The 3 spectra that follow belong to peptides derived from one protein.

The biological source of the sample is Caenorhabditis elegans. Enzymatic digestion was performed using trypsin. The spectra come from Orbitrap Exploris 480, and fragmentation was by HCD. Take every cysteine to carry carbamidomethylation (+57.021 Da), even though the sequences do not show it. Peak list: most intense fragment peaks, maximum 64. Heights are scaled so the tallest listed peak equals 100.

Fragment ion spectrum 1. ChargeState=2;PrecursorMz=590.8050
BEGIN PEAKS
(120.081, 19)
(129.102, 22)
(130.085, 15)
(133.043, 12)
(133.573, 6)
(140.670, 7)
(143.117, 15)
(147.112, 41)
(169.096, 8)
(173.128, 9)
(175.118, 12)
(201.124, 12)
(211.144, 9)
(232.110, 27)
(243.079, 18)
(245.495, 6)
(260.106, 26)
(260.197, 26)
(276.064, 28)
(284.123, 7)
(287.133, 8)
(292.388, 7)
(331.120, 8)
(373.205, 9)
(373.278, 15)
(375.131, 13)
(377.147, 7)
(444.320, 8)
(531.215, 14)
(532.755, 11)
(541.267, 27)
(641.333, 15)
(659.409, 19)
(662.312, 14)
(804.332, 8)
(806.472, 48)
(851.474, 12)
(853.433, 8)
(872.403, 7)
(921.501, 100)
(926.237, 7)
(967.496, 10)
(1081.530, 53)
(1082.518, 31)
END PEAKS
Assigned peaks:
120.081 → immonium F
129.102 → y1-18
130.085 → y1-17
133.043 → immonium C(cam)
147.112 → y1
232.110 → a2
260.106 → b2
260.197 → y2
276.064 → internal CD
287.133 → internal NTA
373.278 → y3
375.131 → b3
377.147 → internal DFN
444.320 → y4
532.755 → y9-17^2
541.267 → y9^2
659.409 → y6
806.472 → y7
921.501 → y8
1081.530 → y9
Candidate sequences:
#1 VCDFNTALLK | secure

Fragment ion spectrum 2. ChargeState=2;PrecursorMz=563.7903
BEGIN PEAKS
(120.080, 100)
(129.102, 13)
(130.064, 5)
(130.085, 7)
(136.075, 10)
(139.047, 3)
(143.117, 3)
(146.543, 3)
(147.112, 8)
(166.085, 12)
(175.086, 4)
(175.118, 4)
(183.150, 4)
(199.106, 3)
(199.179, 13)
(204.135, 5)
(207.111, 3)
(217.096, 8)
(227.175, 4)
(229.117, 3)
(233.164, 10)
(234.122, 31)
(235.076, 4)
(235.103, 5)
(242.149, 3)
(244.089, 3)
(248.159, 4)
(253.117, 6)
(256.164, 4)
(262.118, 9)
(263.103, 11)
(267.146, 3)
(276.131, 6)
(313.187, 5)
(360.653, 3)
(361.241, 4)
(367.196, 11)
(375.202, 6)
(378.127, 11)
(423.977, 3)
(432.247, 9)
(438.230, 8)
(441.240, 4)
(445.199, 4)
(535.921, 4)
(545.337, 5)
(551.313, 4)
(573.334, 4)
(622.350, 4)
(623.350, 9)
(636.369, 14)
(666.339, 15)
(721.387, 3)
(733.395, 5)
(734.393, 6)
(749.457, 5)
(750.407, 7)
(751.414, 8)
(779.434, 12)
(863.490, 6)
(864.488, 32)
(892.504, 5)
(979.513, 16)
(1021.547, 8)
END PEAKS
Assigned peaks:
120.080 → immonium F
129.102 → y1-18
130.085 → y1-17
147.112 → y1
248.159 → y2
263.103 → b2
361.241 → y3
378.127 → b3
636.369 → y5
749.457 → y6
864.488 → y7
979.513 → y8
Candidate sequences:
#1 FDDIFQLTK | secure

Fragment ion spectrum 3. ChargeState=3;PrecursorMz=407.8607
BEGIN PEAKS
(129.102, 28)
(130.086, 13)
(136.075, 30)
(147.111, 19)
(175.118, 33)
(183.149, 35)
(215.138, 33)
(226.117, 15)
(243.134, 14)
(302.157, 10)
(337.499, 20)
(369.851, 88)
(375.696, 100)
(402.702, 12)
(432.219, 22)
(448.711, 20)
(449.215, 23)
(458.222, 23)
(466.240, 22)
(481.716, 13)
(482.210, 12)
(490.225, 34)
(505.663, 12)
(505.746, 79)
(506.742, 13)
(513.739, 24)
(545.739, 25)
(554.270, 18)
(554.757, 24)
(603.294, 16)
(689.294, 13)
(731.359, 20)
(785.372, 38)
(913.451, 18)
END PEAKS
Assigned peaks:
136.075 → immonium Y
175.118 → y1
215.138 → a2
243.134 → b2
302.157 → y4^2
449.215 → y3-17
458.222 → y7-64^2
466.240 → y3
481.716 → y7-17^2
490.225 → y7^2
545.739 → y8-18^2
603.294 → y4
731.359 → y5
Candidate sequences:
#1 LETM[Oxidation]QHQYR | secure

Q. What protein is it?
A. DNA repair protein rad-50 (rad-50, O44199).

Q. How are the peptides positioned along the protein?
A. VCDFNTALLK (132-141), FDDIFQLTK (175-183), LETMQHQYR (589-597).

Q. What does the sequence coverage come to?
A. Sequence coverage is 2% (28 of 1298 residues).